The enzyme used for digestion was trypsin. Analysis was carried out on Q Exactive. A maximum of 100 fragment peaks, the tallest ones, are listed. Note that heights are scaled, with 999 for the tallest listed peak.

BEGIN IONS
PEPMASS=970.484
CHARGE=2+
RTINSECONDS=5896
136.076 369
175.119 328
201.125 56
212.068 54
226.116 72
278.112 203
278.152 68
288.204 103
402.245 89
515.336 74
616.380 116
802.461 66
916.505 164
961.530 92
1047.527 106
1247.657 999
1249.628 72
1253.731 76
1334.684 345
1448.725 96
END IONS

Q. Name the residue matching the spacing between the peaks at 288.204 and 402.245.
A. A difference of 114.041 is observed; it matches asparagine (N), residue mass 114.043.

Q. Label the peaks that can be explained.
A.
175.119: y1+
288.204: y2+
402.245: y3+
515.336: y4+
616.380: y5+
802.461: y6+
916.505: y7+
1247.657: y10+
1334.684: y11+
1448.725: y12+
278.112: internal YN
136.076: Y immonium

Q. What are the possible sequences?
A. LTYNNSPSFNWTLNLR, probability 99%

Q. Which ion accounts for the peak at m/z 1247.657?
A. mz=1247.657; ion=y10+; description=the last 10 residues (PSFNWTLNLR), charge 1+

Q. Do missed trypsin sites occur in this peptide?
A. None were missed.

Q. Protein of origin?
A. Isocitrate lyase (Pden_1363, A1B1S0), residues 377 to 392.